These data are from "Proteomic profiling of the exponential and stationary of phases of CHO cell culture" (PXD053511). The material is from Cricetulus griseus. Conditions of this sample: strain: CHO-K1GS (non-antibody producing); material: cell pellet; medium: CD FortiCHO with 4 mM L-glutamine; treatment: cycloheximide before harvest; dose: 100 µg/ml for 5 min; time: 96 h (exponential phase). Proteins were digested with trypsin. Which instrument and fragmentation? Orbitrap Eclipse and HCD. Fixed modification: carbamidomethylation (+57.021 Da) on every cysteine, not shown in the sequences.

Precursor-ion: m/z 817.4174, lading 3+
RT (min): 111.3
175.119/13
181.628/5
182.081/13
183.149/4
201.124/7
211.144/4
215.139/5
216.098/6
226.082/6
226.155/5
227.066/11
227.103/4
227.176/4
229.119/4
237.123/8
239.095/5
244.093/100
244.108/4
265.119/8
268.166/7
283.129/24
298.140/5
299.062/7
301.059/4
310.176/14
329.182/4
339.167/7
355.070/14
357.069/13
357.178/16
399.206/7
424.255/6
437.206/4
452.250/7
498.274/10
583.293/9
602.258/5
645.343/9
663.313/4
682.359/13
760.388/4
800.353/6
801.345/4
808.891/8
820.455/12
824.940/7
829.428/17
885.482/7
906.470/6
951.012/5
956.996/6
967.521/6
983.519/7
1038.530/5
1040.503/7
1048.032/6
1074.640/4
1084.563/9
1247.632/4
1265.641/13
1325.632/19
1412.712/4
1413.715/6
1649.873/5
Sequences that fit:
  DQIPSPGLMVFPKPPSALEYTY (confidence 90%)
Modifications: none | Molecular formula: C115H172N24O33S | Calculated mass: 2449.2239 Da | Mass error: +2.6 ppm | Bond coverage: 7 of 21 | Neutral mass: 2449.230 Da | Specificity: one end was not made by the enzyme
Fragment ions:
m/z 182.081: y(1)
m/z 183.149: internal IP-28
m/z 211.144: internal IP
m/z 216.098: a(2)
m/z 226.082: b(2)-18
m/z 226.155: internal PK
m/z 227.066: b(2)-17
m/z 244.093: b(2)
m/z 265.119: y(2)-18
m/z 268.166: internal PGL
m/z 283.129: y(2)
m/z 329.182: a(3)
m/z 339.167: b(3)-18
m/z 357.178: b(3)
m/z 399.206: internal PGLM
m/z 437.206: b(4)-17
m/z 452.250: internal PSPGL
m/z 498.274: internal PGLMV
m/z 583.293: internal PSPGLM
m/z 645.343: internal PGLMVF
m/z 1038.530: b(10)
m/z 1040.503: y(9)
m/z 1084.563: b(20)^2
m/z 1247.632: y(11)-18
m/z 1265.641: y(11)
m/z 1412.712: y(12)
m/z 1413.715: y(12) M+1